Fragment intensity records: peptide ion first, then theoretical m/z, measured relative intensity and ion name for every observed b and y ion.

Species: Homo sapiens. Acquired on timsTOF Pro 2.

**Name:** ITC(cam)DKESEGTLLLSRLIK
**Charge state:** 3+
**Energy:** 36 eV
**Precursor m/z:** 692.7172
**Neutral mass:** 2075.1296
n  m/z  relative abundance  Ion
1  729.498  999  y6
2  842.582  843  y7
3  965.519  791  b17++
4  421.795  755  y7++
5  908.977  708  b16++
6  561.243  666  b10++
7  617.785  645  b11++
8  851.491  557  y15++
9  260.197  510  y2
10  931.506  500  y16++
11  490.197  479  b4
12  616.414  473  y5
13  982.030  473  y17++
14  618.292  448  b5
15  1121.478  427  b10
16  1020.430  416  b9
17  793.977  385  y14++
18  834.366  385  b7
19  529.382  375  y4
20  963.409  375  b8
21  1234.562  349  b11
22  1329.810  307  y12
23  1347.646  276  b12
24  955.666  255  y8
25  747.334  229  b6
26  1056.714  146  y9
27  482.208  47  b8++
28  1113.735  47  y10
//

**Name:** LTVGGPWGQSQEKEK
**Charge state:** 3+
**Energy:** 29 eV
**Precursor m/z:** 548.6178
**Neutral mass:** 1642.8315
n  m/z  relative abundance  Ion
1  933.464  999  y8
2  276.155  762  y2
3  765.881  622  y14++
4  665.823  618  y12++
5  715.357  613  y13++
6  608.801  502  y10++
7  404.250  441  y3
8  215.139  376  b2
9  876.442  372  y7
10  637.312  358  y11++
11  560.275  302  y9++
12  428.250  260  b5
13  748.384  232  y6
14  1119.543  214  y9
15  768.404  181  b8
16  1330.639  158  y12
//

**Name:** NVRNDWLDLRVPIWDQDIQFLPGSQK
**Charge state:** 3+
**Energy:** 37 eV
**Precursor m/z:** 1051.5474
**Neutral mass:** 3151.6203
n  m/z  relative abundance  Ion
1  516.278  999  y5
2  1070.581  789  y18++
3  946.992  757  b15++
4  1262.640  704  b20++
5  599.290  610  b5
6  1260.658  589  y11
7  1068.535  452  b17++
8  1013.480  431  b8
//

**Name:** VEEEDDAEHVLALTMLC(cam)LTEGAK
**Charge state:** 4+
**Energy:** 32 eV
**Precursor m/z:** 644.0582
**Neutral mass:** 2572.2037
n  m/z  relative abundance  Ion
1  669.296  999  b12++
2  891.460  867  y8
3  618.346  833  y6
4  404.214  825  y4
5  505.262  756  y5
6  487.203  624  b4
7  776.362  624  b14++
8  778.376  562  y7
9  1337.586  479  b12
10  1236.633  368  y11
11  1022.501  250  y9
12  893.466  194  y16++
//

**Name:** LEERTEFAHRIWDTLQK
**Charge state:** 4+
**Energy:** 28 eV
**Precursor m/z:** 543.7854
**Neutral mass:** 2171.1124
n  m/z  relative abundance  Ion
1  598.830  999  y9++
2  892.939  621  b14++
3  635.320  537  b10++
4  772.404  474  y12++
5  691.862  432  b11++
6  634.349  399  y10++
7  629.325  395  b5
8  842.416  390  b13++
9  489.303  382  y4
10  949.481  340  b15++
11  758.368  285  b6
12  707.883  252  y11++
13  976.473  222  b8
14  905.436  168  b7
//

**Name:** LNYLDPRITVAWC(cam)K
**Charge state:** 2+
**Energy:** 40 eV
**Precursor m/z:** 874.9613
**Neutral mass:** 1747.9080
n  m/z  relative abundance  Ion
1  391.198  999  b3
2  1442.779  907  b12
3  1130.614  808  y9
4  1086.594  770  b9
5  307.143  701  y2
6  619.309  701  b5
7  1256.700  595  b11
8  564.260  579  y4
9  493.223  564  y3
10  877.460  534  y7
//

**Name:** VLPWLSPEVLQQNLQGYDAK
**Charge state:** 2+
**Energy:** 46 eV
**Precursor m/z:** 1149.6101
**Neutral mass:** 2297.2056
n  m/z  relative abundance  Ion
1  609.376  999  b5
2  696.408  722  b6
3  553.262  615  y5
4  496.292  599  b4
5  333.177  569  y3
6  794.404  553  y7
7  1262.714  476  b11
8  1602.812  369  y14
9  1164.564  330  y10
10  922.503  315  b8
11  1021.572  284  b9
12  1036.506  269  y9
13  1689.844  246  y15
//

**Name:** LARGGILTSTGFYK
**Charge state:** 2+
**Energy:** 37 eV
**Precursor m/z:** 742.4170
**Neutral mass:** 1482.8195
n  m/z  relative abundance  Ion
1  702.346  999  y6
2  869.520  725  b9
3  310.176  552  y2
4  615.314  547  y5
5  455.272  495  b5
6  681.441  451  b7
7  1027.589  442  b11
8  1337.721  403  b13
9  457.245  375  y3
10  514.266  375  y4
11  1174.658  360  b12
12  782.488  341  b8
13  803.393  341  y7
14  1143.604  255  y11
15  568.357  235  b6
16  1029.562  120  y9
17  970.568  62  b10
//

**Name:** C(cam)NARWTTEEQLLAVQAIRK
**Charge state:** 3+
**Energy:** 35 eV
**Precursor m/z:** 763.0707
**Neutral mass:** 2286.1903
n  m/z  relative abundance  Ion
1  900.939  999  b15++
2  449.795  978  y8++
3  393.253  971  y7++
4  574.743  943  b9++
5  688.298  943  b5
6  785.499  816  y7
7  275.081  802  b2
8  615.394  781  y5
9  714.462  732  y6
10  898.583  703  y8
11  303.214  697  y2
12  1019.436  676  b8
13  751.856  654  b12++
14  502.219  612  b4
15  1148.479  485  b9
16  638.772  457  b10++
17  416.298  429  y3
18  1011.667  429  y9
19  789.346  415  b6
20  1007.066  387  y17++
21  1276.537  289  b10
22  890.394  274  b7
23  695.314  260  b11++
24  1389.622  63  b11
//

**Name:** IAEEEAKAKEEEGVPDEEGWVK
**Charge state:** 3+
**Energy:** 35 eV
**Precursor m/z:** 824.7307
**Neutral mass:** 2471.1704
n  m/z  relative abundance  Ion
1  959.447  999  y8
2  757.373  625  b14++
3  679.328  579  b12++
4  1180.050  520  y21++
5  480.227  494  y8++
6  751.836  494  y13++
7  1144.532  474  y20++
8  1115.537  448  y10
9  915.449  417  y16++
10  1163.540  401  b21++
11  618.325  363  y5
12  970.520  363  b9
13  643.293  343  b6
14  1099.563  340  b10
15  707.838  336  b13++
16  950.968  336  y17++
17  1015.489  328  y18++
18  1020.966  316  b19++
19  572.256  312  b5
20  550.285  305  b10++
21  927.934  305  b17++
22  842.425  259  b8
23  489.282  255  y4
24  1114.005  251  b20++
25  851.402  220  y15++
26  863.413  220  b16++
27  443.214  208  b4
28  862.394  177  y7
29  1513.738  177  b14
30  747.367  174  y6
31  771.388  112  b7
32  1058.515  35  y9
//

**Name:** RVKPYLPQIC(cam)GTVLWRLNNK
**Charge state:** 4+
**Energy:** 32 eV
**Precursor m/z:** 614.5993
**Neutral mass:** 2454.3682
n  m/z  relative abundance  Ion
1  757.472  999  b6
2  521.811  604  y8++
3  737.403  551  y12++
4  384.272  454  b3
5  680.861  451  y11++
6  572.335  435  y9++
7  849.959  416  y14++
8  756.921  376  b13++
9  491.795  365  b8++
10  943.547  365  y7
11  644.388  354  b5
12  472.277  341  y7++
13  322.698  314  b5++
14  656.863  314  b11++
15  707.387  314  b12++
16  830.463  295  y6
17  644.384  285  y5
18  379.240  250  b6++
19  600.846  244  y10++
20  548.337  242  b9++
21  427.766  228  b7++
22  1143.663  220  y9
23  813.463  212  b14++
24  1095.667  204  b9
25  1042.616  183  y8
26  1360.715  183  y11
27  801.433  156  y13++
28  1200.685  156  y10
29  415.735  153  y6++
30  988.033  134  y16++
31  628.353  132  b10++
32  1473.799  126  y12
33  982.583  110  b8
34  984.554  81  b16++
//

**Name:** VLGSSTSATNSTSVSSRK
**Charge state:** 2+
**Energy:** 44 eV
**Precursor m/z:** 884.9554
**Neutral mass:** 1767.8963
n  m/z  relative abundance  Ion
1  1224.618  999  y12
2  213.160  972  b2
3  1137.586  944  y11
4  965.501  742  y9
5  663.378  697  y6
6  270.181  669  b3
7  545.293  669  b6
8  576.346  568  y5
9  1066.549  541  y10
10  1325.666  458  y13
11  851.458  440  y8
12  703.362  358  b8
13  444.245  202  b5
14  1412.698  110  y14
//

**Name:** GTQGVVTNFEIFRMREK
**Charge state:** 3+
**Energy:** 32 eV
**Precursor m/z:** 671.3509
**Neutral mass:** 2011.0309
n  m/z  relative abundance  Ion
1  785.414  999  y12++
2  863.459  635  y14++
3  433.737  283  y6++
4  735.880  283  y11++
5  834.948  235  y13++
6  490.279  201  y7++
7  685.356  177  y10++
8  554.800  161  y8++
9  927.488  148  y15++
10  344.156  136  b4
11  443.225  133  b5
12  563.297  127  y4
13  628.334  125  y9++
14  542.293  102  b6
15  757.384  50  b8
//